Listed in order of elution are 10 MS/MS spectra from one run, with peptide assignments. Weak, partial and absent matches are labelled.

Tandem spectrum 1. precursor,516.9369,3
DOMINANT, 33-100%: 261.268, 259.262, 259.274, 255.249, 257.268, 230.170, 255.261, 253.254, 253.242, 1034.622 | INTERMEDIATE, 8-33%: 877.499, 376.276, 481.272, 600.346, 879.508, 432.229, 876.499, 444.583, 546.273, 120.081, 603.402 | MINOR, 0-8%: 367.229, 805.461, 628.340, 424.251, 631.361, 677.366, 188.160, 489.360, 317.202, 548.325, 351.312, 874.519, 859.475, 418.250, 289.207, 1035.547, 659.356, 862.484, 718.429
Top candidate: [+229.1629]-HGGFVNC[+57.0215]GDK[+229.1629]
Estimated confidence: probable, 90%
Fragment assignments: 120.081 is Imm-F, 230.170 is cleaved tag, 367.229 is b1, 376.276 is y1, 424.251 is b2, 481.272 is b3, 548.325 is y3, 600.346 is a4, 628.340 is b4

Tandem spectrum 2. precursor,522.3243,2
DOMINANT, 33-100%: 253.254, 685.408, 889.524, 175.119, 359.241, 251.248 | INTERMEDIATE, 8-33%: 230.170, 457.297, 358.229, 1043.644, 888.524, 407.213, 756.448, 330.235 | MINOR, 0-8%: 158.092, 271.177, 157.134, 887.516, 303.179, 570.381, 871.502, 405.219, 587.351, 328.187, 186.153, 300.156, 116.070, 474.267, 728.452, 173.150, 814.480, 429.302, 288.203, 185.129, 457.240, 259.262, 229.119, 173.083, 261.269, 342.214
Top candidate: [+229.1629]-GLGLDAIR
Estimated confidence: probable, 90%
Fragment assignments: 158.092 is y1-NH3, 175.119 is y1, 230.170 is cleaved tag, 271.177 is y2-NH3, 288.203 is y2, 300.156 is int(LDA), 342.214 is y3-NH3, 359.241 is y3, 429.302 is a3, 457.240 is y4-NH3, 457.297 is b3, 474.267 is y4, 570.381 is b4, 587.351 is y5, 685.408 is b5, 728.452 is a6, 756.448 is b6, 1043.644 is precursor

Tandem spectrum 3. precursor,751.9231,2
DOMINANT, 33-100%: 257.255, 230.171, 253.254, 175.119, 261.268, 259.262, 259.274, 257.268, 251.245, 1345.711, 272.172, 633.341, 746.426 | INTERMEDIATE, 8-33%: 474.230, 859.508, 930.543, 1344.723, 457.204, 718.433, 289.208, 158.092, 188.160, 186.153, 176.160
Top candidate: [+229.1629]-STNTIIAVPSDR
Estimated confidence: secure, 98%
Fragment assignments: 158.092 is y1-NH3, 175.119 is y1, 230.171 is cleaved tag, 289.208 is a1, 457.204 is y4-NH3, 474.230 is y4, 633.341 is b4, 718.433 is a5, 746.426 is b5, 859.508 is b6, 930.543 is b7

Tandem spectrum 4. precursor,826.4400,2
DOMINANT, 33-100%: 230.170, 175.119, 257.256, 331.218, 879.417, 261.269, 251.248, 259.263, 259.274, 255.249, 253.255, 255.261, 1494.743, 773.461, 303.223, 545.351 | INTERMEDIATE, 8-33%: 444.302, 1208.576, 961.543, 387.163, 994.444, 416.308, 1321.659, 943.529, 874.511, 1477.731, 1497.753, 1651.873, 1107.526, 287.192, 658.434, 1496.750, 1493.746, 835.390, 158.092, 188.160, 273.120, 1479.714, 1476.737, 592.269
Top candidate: [+229.1629]-TITLDTSVSTNDR
Estimated confidence: secure, 99%
Fragment assignments: 158.092 is y1-NH3, 175.119 is y1, 230.170 is cleaved tag, 273.120 is y2-NH3, 303.223 is a1, 331.218 is b1, 387.163 is y3-NH3, 416.308 is a2, 444.302 is b2, 545.351 is b3, 592.269 is y5, 658.434 is b4, 773.461 is b5, 874.511 is b6, 879.417 is y8, 943.529 is b7-H2O, 961.543 is b7, 994.444 is y9, 1107.526 is y10, 1208.576 is y11, 1321.659 is y12, 1651.873 is precursor

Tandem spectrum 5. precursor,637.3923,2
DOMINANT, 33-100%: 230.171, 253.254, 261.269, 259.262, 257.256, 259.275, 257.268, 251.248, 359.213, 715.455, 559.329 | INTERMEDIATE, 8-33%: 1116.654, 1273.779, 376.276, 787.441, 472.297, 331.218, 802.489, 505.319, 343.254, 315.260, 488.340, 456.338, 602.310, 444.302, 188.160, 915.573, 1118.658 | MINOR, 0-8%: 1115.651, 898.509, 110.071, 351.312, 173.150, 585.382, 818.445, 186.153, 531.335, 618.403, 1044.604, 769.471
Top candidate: [+229.1629]-ELSPLEK[+229.1629]
Estimated confidence: probable, 90%
Fragment assignments: 230.171 is cleaved tag, 331.218 is a1, 359.213 is b1, 376.276 is y1, 444.302 is a2, 472.297 is b2, 505.319 is y2, 531.335 is a3, 559.329 is b3, 618.403 is y3, 715.455 is y4, 769.471 is b5, 802.489 is y5, 898.509 is b6, 915.573 is y6, 1273.779 is precursor

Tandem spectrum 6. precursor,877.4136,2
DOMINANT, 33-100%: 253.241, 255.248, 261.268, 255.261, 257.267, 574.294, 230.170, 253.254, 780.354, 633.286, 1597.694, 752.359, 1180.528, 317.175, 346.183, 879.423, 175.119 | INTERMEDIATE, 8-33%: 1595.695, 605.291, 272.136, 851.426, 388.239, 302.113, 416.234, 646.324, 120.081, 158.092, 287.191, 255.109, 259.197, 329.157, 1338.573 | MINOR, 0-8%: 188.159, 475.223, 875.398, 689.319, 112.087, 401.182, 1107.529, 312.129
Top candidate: [+229.1629]-GEGC[+57.0215]FVWDVEGNR
Estimated confidence: secure, 99%
Fragment assignments: 112.087 is Imm-R-NH3, 120.081 is Imm-F, 158.092 is y1-NH3, 175.119 is y1, 230.170 is cleaved tag, 259.197 is a1, 272.136 is y2-NH3, 287.191 is b1, 329.157 is y3-NH3, 346.183 is y3, 388.239 is a2, 401.182 is int(VWD), 416.234 is b2, 475.223 is y4, 574.294 is y5, 605.291 is a4, 633.286 is b4, 689.319 is y6, 752.359 is a5, 780.354 is b5, 851.426 is a6, 875.398 is y7, 879.423 is b6, 1180.528 is b8, 1338.573 is y11

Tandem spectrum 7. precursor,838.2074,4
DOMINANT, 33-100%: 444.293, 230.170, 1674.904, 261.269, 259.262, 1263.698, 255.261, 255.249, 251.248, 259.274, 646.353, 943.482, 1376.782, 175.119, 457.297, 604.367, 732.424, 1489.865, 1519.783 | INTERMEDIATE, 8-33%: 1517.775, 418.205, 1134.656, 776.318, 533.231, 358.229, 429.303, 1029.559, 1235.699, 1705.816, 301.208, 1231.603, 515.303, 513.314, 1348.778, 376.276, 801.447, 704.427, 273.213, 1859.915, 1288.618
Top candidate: [+229.1629]-DGLFK[+229.1629]DEIIPTTVTIK[+229.1629]DQDDNER
Estimated confidence: probable, 90%
Fragment assignments: 175.119 is y1, 230.170 is cleaved tag, 418.205 is y3, 515.303 is b3, 533.231 is y4, 776.318 is y6, 1134.656 is b6, 1235.699 is a7, 1263.698 is b7, 1376.782 is b8, 1489.865 is b9

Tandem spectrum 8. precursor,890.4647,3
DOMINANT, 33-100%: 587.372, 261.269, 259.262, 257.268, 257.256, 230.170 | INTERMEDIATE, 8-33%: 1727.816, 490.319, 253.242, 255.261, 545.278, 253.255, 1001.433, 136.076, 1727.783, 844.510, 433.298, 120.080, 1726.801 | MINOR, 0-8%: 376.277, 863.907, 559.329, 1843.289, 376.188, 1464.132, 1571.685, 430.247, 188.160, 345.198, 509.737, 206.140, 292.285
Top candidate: [+229.1629]-AEDDRSDVAYFLDVGTVPGGK[+229.1629]
Estimated confidence: probable, 90%
Fragment assignments: 120.080 is Imm-F, 136.076 is Imm-Y, 230.170 is cleaved tag, 376.188 is int(FLD), 376.277 is y1, 430.247 is b2, 433.298 is y2, 490.319 is y3, 509.737 is b7++, 545.278 is b3, 587.372 is y4, 844.510 is y7, 863.907 is b13++, 1001.433 is b7-NH3, 1726.801 is b13

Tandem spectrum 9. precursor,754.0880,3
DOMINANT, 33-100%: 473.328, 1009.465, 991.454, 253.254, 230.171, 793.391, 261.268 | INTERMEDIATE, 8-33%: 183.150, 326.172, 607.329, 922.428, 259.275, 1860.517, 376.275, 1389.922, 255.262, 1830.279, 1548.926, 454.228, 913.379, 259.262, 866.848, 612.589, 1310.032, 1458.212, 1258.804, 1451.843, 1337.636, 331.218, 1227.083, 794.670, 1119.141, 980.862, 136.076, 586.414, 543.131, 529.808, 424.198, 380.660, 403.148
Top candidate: [+229.1629]-TFEADESLVPIDQLPK[+229.1629]
Estimated confidence: secure, 99%
Fragment assignments: 230.171 is cleaved tag, 326.172 is int(PID), 331.218 is b1, 376.275 is y1, 403.148 is int(ADES), 454.228 is int(PIDQ), 473.328 is y2, 586.414 is y3, 607.329 is b3, 793.391 is b5, 922.428 is b6, 991.454 is b7-H2O, 1009.465 is b7

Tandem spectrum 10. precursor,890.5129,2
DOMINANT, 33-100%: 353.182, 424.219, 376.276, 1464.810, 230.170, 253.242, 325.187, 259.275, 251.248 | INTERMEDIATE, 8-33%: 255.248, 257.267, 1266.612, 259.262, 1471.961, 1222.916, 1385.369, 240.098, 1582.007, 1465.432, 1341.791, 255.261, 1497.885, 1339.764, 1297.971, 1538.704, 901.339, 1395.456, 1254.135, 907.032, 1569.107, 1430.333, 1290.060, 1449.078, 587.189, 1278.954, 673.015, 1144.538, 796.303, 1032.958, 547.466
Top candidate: none found

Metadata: The sample was sourced from Mytilus galloprovincialis. Sample details: material: oocytes; multiplexed conditions: seawater control, DMSO 1.5 M, ethylene glycol 1.5 M, each cryoprotectant with flash freezing or monitored slow freezing; fraction: 4. Digestion was done with trypsin. Acquisition was done on LTQ Orbitrap Elite.